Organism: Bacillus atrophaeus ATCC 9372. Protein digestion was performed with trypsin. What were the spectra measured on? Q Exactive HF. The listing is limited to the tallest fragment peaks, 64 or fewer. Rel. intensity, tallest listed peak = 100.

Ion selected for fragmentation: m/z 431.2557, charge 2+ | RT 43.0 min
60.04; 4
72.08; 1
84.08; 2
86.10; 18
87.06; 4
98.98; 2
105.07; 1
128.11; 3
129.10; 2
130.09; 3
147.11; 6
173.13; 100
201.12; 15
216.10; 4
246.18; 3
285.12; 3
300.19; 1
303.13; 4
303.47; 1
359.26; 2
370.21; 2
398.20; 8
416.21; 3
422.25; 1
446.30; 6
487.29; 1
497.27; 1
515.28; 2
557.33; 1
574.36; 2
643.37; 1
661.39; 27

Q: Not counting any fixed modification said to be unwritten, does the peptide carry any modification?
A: The answer is no.

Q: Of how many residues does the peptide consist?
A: Residue count: 8.

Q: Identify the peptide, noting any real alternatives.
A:
1. SLSQSLVK, 99%

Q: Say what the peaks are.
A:
147.11,y1+ +K
246.18,y2+ +V
359.26,y3+ +L
446.30,y4+ +S
574.36,y5+ +Q
661.39,y6+ +S
201.12,b2+ +SL
416.21,b4+ +SQ
129.10,y1-H2O+
130.09,y1-NH3+
557.33,y5-NH3+
643.37,y6-H2O+
398.20,b4-H2O+
60.04,a1+
173.13,a2+
422.25,p-H2O++
216.10,int SQ
285.12,int SQS-H2O
300.19,int SLV
303.13,int SQS
72.08,imm. V
84.08,imm. K-NH3
86.10,imm. L/I

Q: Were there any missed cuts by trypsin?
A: No missed sites.

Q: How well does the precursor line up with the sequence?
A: Against the calculated m/z of 431.2556, the error is +0.1 ppm.

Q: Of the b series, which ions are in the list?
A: b2 and b4.

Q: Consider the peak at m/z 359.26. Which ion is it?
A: The ion y3+ gives the peak at m/z 359.26; it corresponds to the last 3 residues (LVK), charge 1+.